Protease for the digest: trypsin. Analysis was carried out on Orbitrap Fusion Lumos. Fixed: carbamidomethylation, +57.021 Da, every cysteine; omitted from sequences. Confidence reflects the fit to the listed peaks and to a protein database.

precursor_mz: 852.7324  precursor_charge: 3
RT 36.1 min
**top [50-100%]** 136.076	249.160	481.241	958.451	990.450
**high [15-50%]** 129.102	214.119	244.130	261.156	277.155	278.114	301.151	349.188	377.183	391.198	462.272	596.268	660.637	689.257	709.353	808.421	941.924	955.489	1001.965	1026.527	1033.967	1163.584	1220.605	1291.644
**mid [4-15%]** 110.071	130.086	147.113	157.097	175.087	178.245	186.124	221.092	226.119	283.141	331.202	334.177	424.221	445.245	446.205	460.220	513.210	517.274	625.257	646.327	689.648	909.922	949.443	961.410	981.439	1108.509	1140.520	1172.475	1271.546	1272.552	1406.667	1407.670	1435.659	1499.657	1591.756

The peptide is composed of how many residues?
Residue count: 25.

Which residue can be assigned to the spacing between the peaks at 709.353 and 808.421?
The step is 99.068; valine (V) has residue mass 99.068 and matches it.

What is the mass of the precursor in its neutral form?
2555.175 Da. Working: subtract the proton mass 1.00728 from the m/z, then multiply by 3.

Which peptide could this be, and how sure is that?
IYGGVSPGSM[Oxidation]GQDAGHAFVIDGYNK (firm, 98%)

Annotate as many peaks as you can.
249.160: a2; 481.241: y4; 136.076: Y immonium; 990.450: y19²⁺; 958.451: y19-CH4SO²⁺; 709.353: y6; 261.156: y2; 1033.967: y20²⁺; 278.114: internal YN; 596.268: y5; 129.102: y1-H2O; 955.489: y8; 277.155: b2; 1291.644: y12; 1026.527: y9; 1001.965: y20-CH4SO²⁺; 808.421: y7; 377.183: internal YGGV; 391.198: b4; 941.924: y18²⁺; 301.151: internal GGVS; 1220.605: y11; 214.119: internal GGV; 244.130: y2-NH3; 1163.584: y10; 1407.670: y13 M+1; 1140.520: y23²⁺; 1406.667: y13; 334.177: b3; 147.113: y1; 1591.756: y15; 981.439: y19-H2O²⁺; 909.922: y18-CH4SO²⁺; 424.221: y3; 221.092: internal YG; 157.097: internal GV; 130.086: y1-NH3; 646.327: y12²⁺; 110.071: H immonium

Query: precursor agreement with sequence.
Expected m/z 852.7323; deviation +0.1 ppm.

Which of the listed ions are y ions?
y1, y2, y3, y4, y5, y6, y7, y8, y9, y10, y11, y12, y13, y15, y18, y19, y20 and y23.

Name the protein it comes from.
Interpain A (pin0048, A9J7N5), residues 334 to 358 (shared; other genes: 14).

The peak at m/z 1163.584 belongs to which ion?
m/z 1163.584 corresponds to y10, i.e. the last 10 residues (HAFVIDGYNK), charge 1+.